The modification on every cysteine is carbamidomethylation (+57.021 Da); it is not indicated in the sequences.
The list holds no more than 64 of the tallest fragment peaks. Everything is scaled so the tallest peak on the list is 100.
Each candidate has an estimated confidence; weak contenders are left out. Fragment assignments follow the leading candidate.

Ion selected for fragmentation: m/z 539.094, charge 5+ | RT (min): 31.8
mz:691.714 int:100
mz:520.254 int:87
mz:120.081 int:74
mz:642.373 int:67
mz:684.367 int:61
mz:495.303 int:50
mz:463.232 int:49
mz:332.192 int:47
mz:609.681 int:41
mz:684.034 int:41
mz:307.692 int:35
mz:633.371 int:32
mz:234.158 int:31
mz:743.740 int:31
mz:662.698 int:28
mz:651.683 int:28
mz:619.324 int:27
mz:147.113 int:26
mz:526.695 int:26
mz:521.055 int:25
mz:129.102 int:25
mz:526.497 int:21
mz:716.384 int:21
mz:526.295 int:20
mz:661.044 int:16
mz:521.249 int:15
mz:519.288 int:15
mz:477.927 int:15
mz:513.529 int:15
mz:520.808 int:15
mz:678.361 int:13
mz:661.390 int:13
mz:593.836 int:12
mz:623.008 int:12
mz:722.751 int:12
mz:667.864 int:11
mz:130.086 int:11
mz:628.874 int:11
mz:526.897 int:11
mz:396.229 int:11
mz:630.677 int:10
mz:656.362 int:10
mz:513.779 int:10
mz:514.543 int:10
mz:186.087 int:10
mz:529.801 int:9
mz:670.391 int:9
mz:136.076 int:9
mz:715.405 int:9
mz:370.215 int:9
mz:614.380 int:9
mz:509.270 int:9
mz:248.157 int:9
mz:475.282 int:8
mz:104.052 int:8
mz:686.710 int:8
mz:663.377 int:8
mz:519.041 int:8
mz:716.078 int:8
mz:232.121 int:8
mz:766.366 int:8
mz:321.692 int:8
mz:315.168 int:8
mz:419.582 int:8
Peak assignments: 691.714 -> b19+++ | 520.254 -> y5 | 120.081 -> F immonium | 642.373 -> b6 | 684.367 -> y19+++ M+1 | 495.303 -> b5 | 463.232 -> y4 | 332.192 -> y3 | 609.681 -> b17+++ | 684.034 -> y19+++ | 743.740 -> b21+++ | 651.683 -> y18+++ | 619.324 -> y6 | 147.113 -> y1 | 526.695 -> parent-CH4SO^5 M+2 | 129.102 -> y1-H2O | 526.497 -> parent-CH4SO^5 M+1 | 526.295 -> parent-CH4SO^5 | 130.086 -> y1-NH3 | 526.897 -> parent-CH4SO^5 M+3 | 396.229 -> b4 | 186.087 -> int. QG | 370.215 -> b7++ | 614.380 -> a6 | 248.157 -> b5++ | 104.052 -> M immonium | 232.121 -> y4++ | 766.366 -> y7 | 321.692 -> b6++ | 315.168 -> y3-NH3
ID: APRAVFPSIVGRPRHQGVM(+15.99)VGMGQK - 0.90
Mods: oxidation on M19 | Chemical formula: C117H195N39O30S2 | Theoretical neutral mass: 2690.4373 Da | Share of listed intensity explained: 66%

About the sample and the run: The material is from Homo sapiens. Peptide fragmentation: HCD.